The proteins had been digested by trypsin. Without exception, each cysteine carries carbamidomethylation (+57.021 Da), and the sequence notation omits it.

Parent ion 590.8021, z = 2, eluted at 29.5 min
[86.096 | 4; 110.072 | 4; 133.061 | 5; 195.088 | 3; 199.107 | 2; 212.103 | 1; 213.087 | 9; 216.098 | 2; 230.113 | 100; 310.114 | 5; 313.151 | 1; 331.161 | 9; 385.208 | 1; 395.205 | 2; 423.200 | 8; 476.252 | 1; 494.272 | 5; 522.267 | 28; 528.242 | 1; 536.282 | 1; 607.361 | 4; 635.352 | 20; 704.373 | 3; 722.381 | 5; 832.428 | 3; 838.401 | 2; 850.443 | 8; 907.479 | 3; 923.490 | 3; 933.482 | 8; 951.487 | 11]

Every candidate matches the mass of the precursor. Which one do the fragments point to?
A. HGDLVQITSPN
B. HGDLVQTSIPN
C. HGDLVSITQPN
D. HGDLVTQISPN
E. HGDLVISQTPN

E (HGDLVISQTPN).

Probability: 99%
What each peak is: 133.061 y1 | 230.113 y2 | 331.161 y3 | 195.088 b2 | 310.114 b3 | 423.200 b4 | 522.267 b5 | 635.352 b6 | 722.381 b7 | 850.443 b8 | 951.487 b9 | 476.252 b9^2 | 212.103 y2-H2O | 213.087 y2-NH3 | 313.151 y3-H2O | 528.242 y5-H2O | 704.373 b7-H2O | 832.428 b8-H2O | 933.482 b9-H2O | 395.205 a4 | 494.272 a5 | 607.361 a6 | 923.490 a9 | 199.107 internal-TP | 216.098 internal-SQ | 385.208 internal-GDLV | 86.096 imm(L/I) | 110.072 imm(H)